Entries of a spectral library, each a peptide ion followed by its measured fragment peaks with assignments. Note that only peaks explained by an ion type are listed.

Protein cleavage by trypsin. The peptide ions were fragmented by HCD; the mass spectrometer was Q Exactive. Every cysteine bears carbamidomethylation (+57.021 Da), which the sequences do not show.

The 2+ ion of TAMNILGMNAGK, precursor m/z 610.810
129.102	0.46 y1-H2O
130.086	0.20 y1-NH3
145.097	0.76 a2
147.113	0.26 y1
173.092	0.57 b2
186.124	0.08 y2-H2O
204.135	0.38 y2
275.172	0.27 y3
303.111	0.11 GMN internal
317.130	0.07 AMN internal
359.174	0.13 MNI internal
372.189	0.12 y4-NH3
374.151	0.17 GMNA internal
389.218	0.26 y4
401.150	0.10 b4-NH3
416.197	0.08 LGMN internal
418.174	0.12 b4
520.256	0.16 y5
531.262	0.11 b5
577.277	0.73 y6
673.340	0.06 y7-NH3
690.360	1.00 y7
803.442	0.24 y8
917.488	0.24 y9
1048.526	0.15 y10
Reliability: 99%